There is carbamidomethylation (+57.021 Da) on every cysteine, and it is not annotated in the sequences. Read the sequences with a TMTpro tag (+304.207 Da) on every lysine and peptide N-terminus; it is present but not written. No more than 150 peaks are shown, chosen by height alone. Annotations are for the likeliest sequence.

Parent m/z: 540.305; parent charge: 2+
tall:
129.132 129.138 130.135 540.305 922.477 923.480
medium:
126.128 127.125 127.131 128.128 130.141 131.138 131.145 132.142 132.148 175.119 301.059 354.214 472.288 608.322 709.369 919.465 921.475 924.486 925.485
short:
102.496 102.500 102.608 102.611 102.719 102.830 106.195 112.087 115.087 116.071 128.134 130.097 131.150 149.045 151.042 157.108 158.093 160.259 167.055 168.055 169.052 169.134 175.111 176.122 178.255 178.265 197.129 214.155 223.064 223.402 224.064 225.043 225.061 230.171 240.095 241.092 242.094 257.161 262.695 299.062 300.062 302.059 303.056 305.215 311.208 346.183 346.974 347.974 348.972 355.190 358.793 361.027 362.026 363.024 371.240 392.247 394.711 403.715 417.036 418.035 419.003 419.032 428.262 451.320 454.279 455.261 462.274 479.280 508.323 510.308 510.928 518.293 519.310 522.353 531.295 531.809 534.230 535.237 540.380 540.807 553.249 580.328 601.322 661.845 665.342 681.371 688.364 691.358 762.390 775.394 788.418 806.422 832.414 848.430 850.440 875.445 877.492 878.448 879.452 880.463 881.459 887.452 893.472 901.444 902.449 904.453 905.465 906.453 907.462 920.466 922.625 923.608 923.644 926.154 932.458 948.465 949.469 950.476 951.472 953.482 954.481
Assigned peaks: 175.119 (y1), 371.240 (y3), 472.288 (y4), 688.364 (y6), 392.247 (b1), 479.280 (b2), 608.322 (b3), 709.369 (b4), 806.422 (b5), 157.108 (y1-18), 158.093 (y1-17), 257.161 (y2-17), 354.214 (y3-17), 454.279 (y4-18), 455.261 (y4-17), 691.358 (b4-18), 788.418 (b5-18), 580.328 (a3), 681.371 (a4), 531.295 (p-18^2), 540.305 (p^2), 112.087 (R-17 immonium), 305.215 (tag ion), 126.128 (reporter), 127.125 (reporter), 127.131 (reporter), 128.128 (reporter), 128.134 (reporter), 129.132 (reporter), 129.138 (reporter), 130.135 (reporter), 130.141 (reporter), 131.138 (reporter), 131.145 (reporter), 131.150 (reporter), 132.142 (reporter), 132.148 (reporter), 176.122 (y1 iso1), 540.807 (p^2 iso1)
Interpretation: SSETPVR
ID confidence: very high
Could also be: none
Calculated mass: 1078.5943 Da; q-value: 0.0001; Organism: Mus musculus; Measured neutral mass: 1078.595 Da; Residues whose order the peaks leave open: none

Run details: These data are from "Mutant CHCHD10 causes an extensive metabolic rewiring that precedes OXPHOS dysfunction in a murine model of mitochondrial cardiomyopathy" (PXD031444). The sample analysed here came from Mus musculus. Recorded for this sample: material: heart. The enzyme used for digestion was trypsin. Which instrument and fragmentation? Orbitrap Fusion Lumos and HCD.